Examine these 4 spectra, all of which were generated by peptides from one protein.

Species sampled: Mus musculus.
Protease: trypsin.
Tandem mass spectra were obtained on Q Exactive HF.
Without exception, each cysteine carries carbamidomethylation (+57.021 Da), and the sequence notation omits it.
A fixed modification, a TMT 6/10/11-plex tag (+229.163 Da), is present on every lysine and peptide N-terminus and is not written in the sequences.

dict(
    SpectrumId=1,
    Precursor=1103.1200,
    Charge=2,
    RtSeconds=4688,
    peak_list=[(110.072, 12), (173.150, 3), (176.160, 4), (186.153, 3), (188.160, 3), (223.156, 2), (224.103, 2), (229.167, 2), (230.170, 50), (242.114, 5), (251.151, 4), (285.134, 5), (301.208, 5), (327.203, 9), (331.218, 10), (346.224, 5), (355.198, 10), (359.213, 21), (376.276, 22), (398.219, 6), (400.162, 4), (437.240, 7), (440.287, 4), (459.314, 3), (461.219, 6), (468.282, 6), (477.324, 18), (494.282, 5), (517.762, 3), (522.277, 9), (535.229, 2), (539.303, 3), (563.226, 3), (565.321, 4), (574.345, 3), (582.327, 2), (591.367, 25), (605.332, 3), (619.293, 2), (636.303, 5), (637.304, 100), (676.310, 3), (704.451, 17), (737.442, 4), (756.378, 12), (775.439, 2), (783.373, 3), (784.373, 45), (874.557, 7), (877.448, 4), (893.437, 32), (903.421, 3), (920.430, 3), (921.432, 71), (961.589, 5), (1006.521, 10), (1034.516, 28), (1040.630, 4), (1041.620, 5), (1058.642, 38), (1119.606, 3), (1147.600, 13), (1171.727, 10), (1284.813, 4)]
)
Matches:
* EYDFHLLPSGIINTK (99%)
Interpreted peaks:
imm. H	110.07
int HL-CO	223.16
int PSG-H2O	224.10
whole tag	230.17
int PSG	242.11
int HL	251.15
int FH	285.13
a1	331.22
int LPSG	355.20
b1	359.21
y1	376.28
int FHL	398.22
int DFH	400.16
y2-H2O	459.31
int PSGII	468.28
y2	477.32
a2	494.28
b2	522.28
int YDFH	563.23
y3-NH3	574.35
int PSGIIN	582.33
y3	591.37
b3-H2O	619.29
b3	637.30
y4	704.45
a4	756.38
b4	784.37
y6	874.56
a5	893.44
b5-H2O	903.42
b5	921.43
y7	961.59
a6	1006.52
b6	1034.52
y8-H2O	1040.63
y8-NH3	1041.62
y8	1058.64
a7	1119.61
b7	1147.60
y9	1171.73
y10	1284.81

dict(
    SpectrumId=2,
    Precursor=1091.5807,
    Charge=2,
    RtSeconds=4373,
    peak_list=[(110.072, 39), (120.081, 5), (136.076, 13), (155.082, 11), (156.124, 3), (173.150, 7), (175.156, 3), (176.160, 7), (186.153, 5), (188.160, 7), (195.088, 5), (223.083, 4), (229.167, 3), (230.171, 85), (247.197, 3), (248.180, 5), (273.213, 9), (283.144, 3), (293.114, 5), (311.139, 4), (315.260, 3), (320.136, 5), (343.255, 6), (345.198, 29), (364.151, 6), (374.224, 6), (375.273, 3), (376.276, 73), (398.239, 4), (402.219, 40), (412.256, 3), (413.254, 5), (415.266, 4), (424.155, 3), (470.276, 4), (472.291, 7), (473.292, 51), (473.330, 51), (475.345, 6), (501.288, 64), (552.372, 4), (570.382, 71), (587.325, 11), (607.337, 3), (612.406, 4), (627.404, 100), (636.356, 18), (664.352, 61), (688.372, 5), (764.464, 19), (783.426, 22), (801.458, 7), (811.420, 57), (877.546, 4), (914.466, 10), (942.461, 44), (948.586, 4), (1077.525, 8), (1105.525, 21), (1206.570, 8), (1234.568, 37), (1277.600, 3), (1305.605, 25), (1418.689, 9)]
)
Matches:
* DGVYFMYEALHGPPK (99%)
Interpreted peaks:
imm. H	110.07
imm. F	120.08
imm. Y	136.08
int GP	155.08
int HG	195.09
whole tag	230.17
int YF-CO	283.14
int YE	293.11
int YF	311.14
b1	345.20
int YEA	364.15
a2	374.22
y1	376.28
b2	402.22
int MYE	424.16
a3	473.29
y2	473.33
b3	501.29
y3-H2O	552.37
y3	570.38
y4	627.40
a4	636.36
b4	664.35
y5	764.46
a5	783.43
b5	811.42
y6	877.55
a6	914.47
b6	942.46
y7	948.59
a7	1077.53
b7	1105.53
a8	1206.57
b8	1234.57
b9	1305.61
b10	1418.69

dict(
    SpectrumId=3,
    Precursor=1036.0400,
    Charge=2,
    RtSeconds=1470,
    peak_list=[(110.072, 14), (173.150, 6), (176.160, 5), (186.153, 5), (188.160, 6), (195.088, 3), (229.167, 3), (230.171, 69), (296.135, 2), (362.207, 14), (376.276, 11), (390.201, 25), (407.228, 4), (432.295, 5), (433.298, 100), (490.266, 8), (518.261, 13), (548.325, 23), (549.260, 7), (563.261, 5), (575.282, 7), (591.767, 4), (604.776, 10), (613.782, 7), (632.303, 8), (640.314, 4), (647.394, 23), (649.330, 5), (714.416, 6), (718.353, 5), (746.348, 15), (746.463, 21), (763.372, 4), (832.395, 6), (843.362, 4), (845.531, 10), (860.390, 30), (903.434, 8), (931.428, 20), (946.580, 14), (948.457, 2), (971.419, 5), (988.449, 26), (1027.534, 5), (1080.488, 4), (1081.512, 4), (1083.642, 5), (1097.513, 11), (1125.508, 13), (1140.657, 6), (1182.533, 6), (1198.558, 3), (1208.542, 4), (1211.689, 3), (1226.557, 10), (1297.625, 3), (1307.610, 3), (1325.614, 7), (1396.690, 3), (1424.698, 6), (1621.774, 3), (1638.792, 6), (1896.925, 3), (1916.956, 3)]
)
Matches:
* CQGGNNAGHTVVVDGK (90%)
Interpreted peaks:
imm. H	110.07
int GH	195.09
whole tag	230.17
int GHT	296.14
a1	362.21
y1	376.28
b1	390.20
y2	433.30
a2	490.27
b2	518.26
y3	548.33
b9++	563.26
b3	575.28
b10-H2O++	604.78
b10++	613.78
b4	632.30
y4	647.39
a5	718.35
b5	746.35
y5	746.46
a6	832.40
b6-NH3	843.36
y6	845.53
b6	860.39
a7	903.43
b7	931.43
y7	946.58
b8-NH3	971.42
b8	988.45
precursor-NH3++	1027.53
y8	1083.64
a9	1097.51
b9	1125.51
y9	1140.66
a10	1198.56
b10-H2O	1208.54
y10	1211.69
b10	1226.56
a11	1297.63
b11-H2O	1307.61
b11	1325.61
a12	1396.69
b12	1424.70
b14-NH3	1621.77
b14	1638.79

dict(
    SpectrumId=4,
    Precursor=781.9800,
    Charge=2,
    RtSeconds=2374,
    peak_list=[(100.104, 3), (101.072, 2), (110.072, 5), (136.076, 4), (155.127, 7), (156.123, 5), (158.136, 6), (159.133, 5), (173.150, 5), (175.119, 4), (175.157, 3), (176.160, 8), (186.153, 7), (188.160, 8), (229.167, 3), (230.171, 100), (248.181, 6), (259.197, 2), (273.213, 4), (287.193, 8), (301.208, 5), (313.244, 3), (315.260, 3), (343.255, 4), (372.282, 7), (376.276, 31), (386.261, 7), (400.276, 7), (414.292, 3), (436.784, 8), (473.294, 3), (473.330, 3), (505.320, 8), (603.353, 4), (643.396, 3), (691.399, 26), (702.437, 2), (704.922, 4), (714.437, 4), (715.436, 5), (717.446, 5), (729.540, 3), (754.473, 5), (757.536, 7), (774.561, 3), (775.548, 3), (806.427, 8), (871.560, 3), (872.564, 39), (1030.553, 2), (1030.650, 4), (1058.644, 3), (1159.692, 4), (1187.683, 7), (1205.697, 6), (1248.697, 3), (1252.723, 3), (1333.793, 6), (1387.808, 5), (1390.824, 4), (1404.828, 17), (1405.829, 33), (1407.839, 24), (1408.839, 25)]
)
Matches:
* GLKDWEK (99%)
Interpreted peaks:
whole tag	230.17
a1	259.20
b1	287.19
a2	372.28
y1	376.28
b2	400.28
b4++	436.78
y2	505.32
y3	691.40
a3	729.54
b3	757.54
y4	806.43
b4	872.56
a5	1030.65
b5	1058.64
a6	1159.69
b6	1187.68

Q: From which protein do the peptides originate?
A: Adenylosuccinate synthetase isozyme 1 (Adss1, P28650).

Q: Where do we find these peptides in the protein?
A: CQGGNNAGHTVVVDGK (63-78), EYDFHLLPSGIINTK (79-93), GLKDWEK (120-126), DGVYFMYEALHGPPK (234-248).

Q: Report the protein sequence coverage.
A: 53/457 residues (12%).